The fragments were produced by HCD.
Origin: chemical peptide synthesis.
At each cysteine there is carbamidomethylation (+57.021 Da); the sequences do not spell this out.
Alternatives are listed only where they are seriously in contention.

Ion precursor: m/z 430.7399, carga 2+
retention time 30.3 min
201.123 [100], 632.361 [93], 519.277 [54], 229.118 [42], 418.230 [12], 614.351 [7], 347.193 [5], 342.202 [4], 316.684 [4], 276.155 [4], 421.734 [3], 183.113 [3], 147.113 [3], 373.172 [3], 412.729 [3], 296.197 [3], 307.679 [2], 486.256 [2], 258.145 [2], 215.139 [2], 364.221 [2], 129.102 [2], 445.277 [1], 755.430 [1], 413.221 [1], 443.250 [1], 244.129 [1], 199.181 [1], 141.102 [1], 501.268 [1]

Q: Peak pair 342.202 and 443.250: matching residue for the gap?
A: The gap is 101.048, which matches threonine (T), residue mass 101.048.

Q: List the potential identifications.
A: DLLTAAEK 0.99

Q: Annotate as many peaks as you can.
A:
y1+ 147.11
y2+ 276.16
y3+ 347.19
y4+ 418.23
y5+ 519.28
y6+ 632.36
y6++ 316.68
b2+ 229.12
b3+ 342.20
b4+ 443.25
y1-H2O+ 129.10
y2-H2O+ 258.15
y5-H2O+ 501.27
y6-H2O+ 614.35
y6-H2O++ 307.68
y7-H2O++ 364.22
a2+ 201.12
prec-H2O++ 421.73
int(LT) 215.14
int(TAA) 244.13
int(TAAE) 373.17

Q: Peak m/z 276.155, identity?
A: At m/z 276.155: y2+, corresponding to the last 2 residues (EK), charge 1+.

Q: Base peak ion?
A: The signal at m/z 201.123 corresponds to a2+, namely the first 2 residues (DL), charge 1+, minus CO.

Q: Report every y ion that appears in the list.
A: y1, y2, y3, y4, y5 and y6.